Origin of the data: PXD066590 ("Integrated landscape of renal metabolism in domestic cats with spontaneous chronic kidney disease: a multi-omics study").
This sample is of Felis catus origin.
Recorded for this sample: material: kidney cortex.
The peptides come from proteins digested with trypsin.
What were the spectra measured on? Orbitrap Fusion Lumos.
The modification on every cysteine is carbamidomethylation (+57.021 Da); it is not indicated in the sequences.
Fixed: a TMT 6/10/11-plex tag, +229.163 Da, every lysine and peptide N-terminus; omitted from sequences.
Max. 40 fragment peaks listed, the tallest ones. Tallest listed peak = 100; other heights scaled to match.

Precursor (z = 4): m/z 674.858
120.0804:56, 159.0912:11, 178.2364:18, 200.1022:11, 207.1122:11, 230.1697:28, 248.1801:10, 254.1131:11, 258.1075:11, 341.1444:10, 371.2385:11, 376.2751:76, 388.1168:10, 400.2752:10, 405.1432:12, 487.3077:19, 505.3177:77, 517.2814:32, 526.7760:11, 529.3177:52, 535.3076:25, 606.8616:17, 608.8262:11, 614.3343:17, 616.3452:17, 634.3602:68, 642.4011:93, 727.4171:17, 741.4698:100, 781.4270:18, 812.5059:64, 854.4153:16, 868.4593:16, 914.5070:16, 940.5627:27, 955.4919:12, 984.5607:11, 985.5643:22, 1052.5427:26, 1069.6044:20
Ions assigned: b5 at 741.4698, b4 at 642.4011, y2 at 505.3177, y1 at 376.2751, y3 at 634.3602, b6 at 812.5059, imm F at 120.0804, b3 at 529.3177, tag ion at 230.1697, b7 at 940.5627, y7 at 1052.5427, b8 at 1069.6044, y2-H2O at 487.3077, y4 at 781.4270, y3-H2O at 616.3452, y5 at 868.4593, int(QEM[Oxidation]) at 405.1432, y6 at 955.4919, int(QE) at 258.1075, int(AQ) at 200.1022, y7^2 at 526.7760, b2 at 400.2752
Top hit: AVEIVAQEM[Oxidation]VTDLPSSFEEK (very high)
Modifications: oxidation on M9 | Formula: C113[13C]8H196N24[15N]2O40S | Calculated mass: 2695.4032 Da | Intensity explained: 75% | Bonds covered: 14 of 19 | From protein: Sterol carrier protein 2 (SCP2, A0ABI7ZBT2) | Location: 269-288 | Protein's organism: Felis catus | Precursor neutral mass: 2695.403 Da | Order taken from the database: A1-V2, M9-L13